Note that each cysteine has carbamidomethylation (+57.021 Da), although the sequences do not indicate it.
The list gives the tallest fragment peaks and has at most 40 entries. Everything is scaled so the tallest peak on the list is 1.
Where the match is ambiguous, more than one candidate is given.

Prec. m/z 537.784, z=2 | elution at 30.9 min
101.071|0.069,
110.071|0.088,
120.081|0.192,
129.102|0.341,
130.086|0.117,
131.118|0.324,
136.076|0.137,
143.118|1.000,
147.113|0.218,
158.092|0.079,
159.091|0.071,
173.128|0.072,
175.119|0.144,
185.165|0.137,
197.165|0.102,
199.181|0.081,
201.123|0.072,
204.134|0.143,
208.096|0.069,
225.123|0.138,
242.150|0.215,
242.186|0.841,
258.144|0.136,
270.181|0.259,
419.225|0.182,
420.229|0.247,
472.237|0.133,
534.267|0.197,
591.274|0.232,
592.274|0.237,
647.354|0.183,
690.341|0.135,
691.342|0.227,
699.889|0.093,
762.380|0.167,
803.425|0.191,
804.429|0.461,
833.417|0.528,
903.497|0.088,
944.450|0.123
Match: LQADLNCIK
How sure: possible
Next best: LQADLNCLK (possible)
Annotation (best match):
101.071|0.069 (imm(Q)),
110.071|0.088 (?),
120.081|0.192 (?),
129.102|0.341 (y1-H2O),
130.086|0.117 (y1-NH3),
131.118|0.324 (?),
136.076|0.137 (?),
143.118|1.000 (?),
147.113|0.218 (y1),
158.092|0.079 (?),
159.091|0.071 (?),
173.128|0.072 (?),
175.119|0.144 (?),
185.165|0.137 (?),
197.165|0.102 (?),
199.181|0.081 (?),
201.123|0.072 (?),
204.134|0.143 (?),
208.096|0.069 (?),
225.123|0.138 (b2-NH3),
242.150|0.215 (b2),
242.186|0.841 (y2-H2O),
258.144|0.136 (?),
270.181|0.259 (?),
419.225|0.182 (?),
420.229|0.247 (y3),
472.237|0.133 (y8-H2O(2+)),
534.267|0.197 (y4),
591.274|0.232 (?),
592.274|0.237 (?),
647.354|0.183 (y5),
690.341|0.135 (?),
691.342|0.227 (?),
699.889|0.093 (?),
762.380|0.167 (y6),
803.425|0.191 (?),
804.429|0.461 (?),
833.417|0.528 (y7),
903.497|0.088 (?),
944.450|0.123 (y8-NH3)

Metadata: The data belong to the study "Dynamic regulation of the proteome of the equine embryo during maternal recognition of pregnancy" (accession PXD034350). Organism(s): Equus caballus. Sample details: material: embryo (conceptus). Enzymatic digestion was performed using trypsin. Instrument: Q Exactive HF; fragmentation: HCD.